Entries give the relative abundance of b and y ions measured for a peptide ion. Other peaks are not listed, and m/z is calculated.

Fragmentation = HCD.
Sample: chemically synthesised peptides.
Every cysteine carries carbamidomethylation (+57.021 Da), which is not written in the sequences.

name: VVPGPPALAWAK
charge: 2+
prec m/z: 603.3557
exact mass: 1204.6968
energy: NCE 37
Product m/z  abundance    label
======================================
147.113      13           y1
199.144      7            b2
218.150      9            y2
353.218      5            b4
378.724      25           y7 2+
404.229      13           y3
427.250      100          y8 2+
450.271      7            b5
475.266      11           y4
504.287      15           y10 2+
588.350      7            y5
659.388      11           y6
756.440      67           y7
853.493      26           y8
910.515      38           y9
1007.567     17           y10
END

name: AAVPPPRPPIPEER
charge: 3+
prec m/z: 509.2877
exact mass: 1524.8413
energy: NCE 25
Product m/z  abundance    label
======================================
143.081      5            b2
175.119      1            y1
242.150      7            b3
304.162      3            y2
545.804      6            y9 2+
594.330      22           y10 2+
642.857      100          y11 2+
692.391      3            y12 2+
END

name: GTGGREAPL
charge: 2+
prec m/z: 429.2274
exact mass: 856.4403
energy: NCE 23
Product m/z  abundance    label
======================================
132.102      11           y1
159.076      23           b2
229.155      83           y2
300.192      3            y3
315.154      2            b7 2+
350.193      8            y7 2+
363.680      40           b8 2+
400.717      8            y8 2+
429.234      34           y4
558.263      4            b6
629.300      100          b7
642.357      7            y6
699.378      89           y7
END

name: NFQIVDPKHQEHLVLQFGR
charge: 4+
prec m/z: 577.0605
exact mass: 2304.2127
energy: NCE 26
Product m/z  abundance    label
======================================
175.119      1            y1
262.119      13           b2
310.679      1            y5 2+
379.209      2            y3
390.177      14           b3
455.246      1            y11 3+
503.261      7            b4
507.267      4            y4
530.295      100          y13 3+
568.637      4            y14 3+
601.660      20           y15 3+
602.330      6            b5
613.836      2            y10 2+
620.352      9            y5
639.355      44           y16 3+
643.011      1            b16 3+
682.041      58           y17 3+
682.365      62           y11 2+
717.357      4            b6
719.420      7            y6
731.064      11           y18 3+
794.939      16           y13 2+
832.504      2            y7
843.442      3            b14 2+
852.452      5            y14 2+
901.987      7            y15 2+
964.013      5            b16 2+
END

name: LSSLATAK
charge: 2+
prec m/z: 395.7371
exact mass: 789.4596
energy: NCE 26
Product m/z  abundance    label
======================================
147.113      4            y1
201.123      27           b2
218.150      7            y2
288.155      2            b3
319.198      12           y3
390.235      19           y4
503.319      13           y5
590.351      84           y6
677.383      100          y7
END

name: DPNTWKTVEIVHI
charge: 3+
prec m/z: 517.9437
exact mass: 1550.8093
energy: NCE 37
Product m/z  abundance    label
======================================
132.102      9            y1
213.087      11           b2
269.161      100          y2
327.130      4            b3
368.229      24           y3
428.178      7            b4
481.313      13           y4
562.827      3            y9 2+
610.356      29           y5
613.351      3            y10 2+
709.424      15           y6
810.472      18           y7
843.400      3            b7
938.567      7            y8
END

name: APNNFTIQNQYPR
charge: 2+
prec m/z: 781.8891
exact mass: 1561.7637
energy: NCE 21
Product m/z  abundance    label
======================================
272.172      40           y2
397.183      10           b4
435.235      20           y3
544.251      50           b5
677.337      40           y5
697.844      20           y11 2+
746.371      60           y12 2+
758.383      20           b7
805.395      70           y6
886.442      20           b8
918.479      40           y7
1019.527     100          y8
1128.543     10           b10
1166.595     30           y9
1280.638     20           y10
1291.607     10           b11
1394.681     10           y11
END

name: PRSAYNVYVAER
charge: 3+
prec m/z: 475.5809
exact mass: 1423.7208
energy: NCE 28
Product m/z  abundance    label
======================================
175.119      10           y1
237.637      3            y4 2+
254.161      1            b2
288.150      2            b5 2+
304.162      5            y2
319.169      6            y5 2+
345.172      31           b6 2+
375.199      51           y3
394.706      10           b7 2+
412.230      7            b4
474.267      86           y4
476.238      3            b8 2+
575.294      18           b5
637.330      100          y5
689.337      86           b6
736.399      10           y6
788.405      42           b7
850.442      2            y7
951.468      8            b8
END

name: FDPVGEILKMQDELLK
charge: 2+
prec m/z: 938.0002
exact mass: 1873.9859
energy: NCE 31
Product m/z  abundance    label
======================================
147.113      14           y1
260.197      15           y2
263.103      7            b2
360.155      11           b3
373.281      5            y3
459.224      5            b4
502.324      12           y4
516.245      4            b5
617.350      4            y5
645.288      13           b6
680.381      1            y11 2+
708.892      15           y12 2+
745.409      9            y6
751.863      3            b13 2+
758.372      12           b7
806.953      100          y14 2+
864.466      8            y15 2+
871.456      6            b8
876.450      23           y7
1004.544     23           y8
1117.629     24           y9
1130.591     1            b10
1230.713     14           y10
1359.755     4            y11
1373.677     2            b12
1416.777     19           y12
1515.845     2            y13
END